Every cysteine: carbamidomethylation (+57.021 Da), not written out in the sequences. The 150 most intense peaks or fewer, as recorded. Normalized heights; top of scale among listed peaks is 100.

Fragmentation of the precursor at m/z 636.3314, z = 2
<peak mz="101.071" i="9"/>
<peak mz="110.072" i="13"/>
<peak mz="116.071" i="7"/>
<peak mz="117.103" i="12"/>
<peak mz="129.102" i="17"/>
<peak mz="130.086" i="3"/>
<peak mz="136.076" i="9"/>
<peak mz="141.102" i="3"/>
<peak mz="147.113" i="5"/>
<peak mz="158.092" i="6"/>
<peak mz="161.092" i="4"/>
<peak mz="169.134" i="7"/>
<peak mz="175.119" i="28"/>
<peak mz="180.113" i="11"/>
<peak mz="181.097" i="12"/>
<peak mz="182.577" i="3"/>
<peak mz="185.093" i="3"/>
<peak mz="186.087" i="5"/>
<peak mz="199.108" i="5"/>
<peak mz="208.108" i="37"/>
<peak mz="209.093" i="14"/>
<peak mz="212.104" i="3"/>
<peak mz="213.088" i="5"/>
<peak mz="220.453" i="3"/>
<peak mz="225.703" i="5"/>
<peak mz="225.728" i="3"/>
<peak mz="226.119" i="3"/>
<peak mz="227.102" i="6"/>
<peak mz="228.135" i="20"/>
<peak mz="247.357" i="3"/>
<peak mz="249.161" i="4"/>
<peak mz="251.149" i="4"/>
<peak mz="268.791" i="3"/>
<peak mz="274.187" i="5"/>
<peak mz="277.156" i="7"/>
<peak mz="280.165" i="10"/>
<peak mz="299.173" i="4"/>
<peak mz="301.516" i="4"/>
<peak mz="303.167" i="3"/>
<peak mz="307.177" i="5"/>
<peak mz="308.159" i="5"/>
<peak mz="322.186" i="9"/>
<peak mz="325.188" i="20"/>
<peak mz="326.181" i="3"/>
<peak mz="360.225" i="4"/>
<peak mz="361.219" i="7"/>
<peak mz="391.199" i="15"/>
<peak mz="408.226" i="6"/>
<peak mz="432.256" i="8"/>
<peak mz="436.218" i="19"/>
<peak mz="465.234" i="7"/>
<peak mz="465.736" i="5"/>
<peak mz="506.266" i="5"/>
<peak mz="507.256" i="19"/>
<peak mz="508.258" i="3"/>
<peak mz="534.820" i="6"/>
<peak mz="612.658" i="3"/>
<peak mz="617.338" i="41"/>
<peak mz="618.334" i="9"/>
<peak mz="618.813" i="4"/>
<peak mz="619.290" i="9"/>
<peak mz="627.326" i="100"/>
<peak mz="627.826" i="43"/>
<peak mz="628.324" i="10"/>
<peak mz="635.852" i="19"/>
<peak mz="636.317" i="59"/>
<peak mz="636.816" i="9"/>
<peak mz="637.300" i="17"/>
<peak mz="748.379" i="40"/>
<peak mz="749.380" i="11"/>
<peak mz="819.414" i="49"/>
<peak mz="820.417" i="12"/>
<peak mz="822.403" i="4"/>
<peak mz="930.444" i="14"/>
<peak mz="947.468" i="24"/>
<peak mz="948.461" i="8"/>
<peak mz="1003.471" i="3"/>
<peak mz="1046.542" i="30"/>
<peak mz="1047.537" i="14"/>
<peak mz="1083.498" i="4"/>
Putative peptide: QPVQAMGQASVR
Probability: 99%
Also possible: -
Modified residues: none; Precursor error: +2.4 ppm; Bonds covered: 9 of 11; Organism: Streptomyces peucetius; Measured neutral mass: 1270.648 Da; Stretches of unproven order: Q1-P2, G7-Q8
Identified fragments:
101.07  a1
158.09  y1-NH3
175.12  y1
186.09  internal-GQ
208.11  b2-H2O
209.09  b2-NH3
226.12  b2
228.14  internal-VQ
274.19  y2
299.17  internal-VQA
307.18  b3-H2O
308.16  b3-NH3
325.19  b3
361.22  y3
432.26  y4
436.22  b4-NH3
465.23  y9-H2O(2+)
465.74  y9-H2O(2+)+i
507.26  b5-NH3
508.26  b5-NH3+i
617.34  y6
627.33  parent-H2O(2+)
627.83  parent-H2O(2+)+i
628.32  parent-H2O(2+)+2i
748.38  y7
749.38  y7+i
819.41  y8
820.42  y8+i
930.44  y9-NH3
947.47  y9
1046.54  y10
1047.54  y10+i

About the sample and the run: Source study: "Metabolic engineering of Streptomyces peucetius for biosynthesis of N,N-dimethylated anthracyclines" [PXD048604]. The sample is from Streptomyces peucetius subsp. caesius. Peptides were produced with trypsin as the protease. How were the spectra acquired? On Q Exactive HF, using HCD.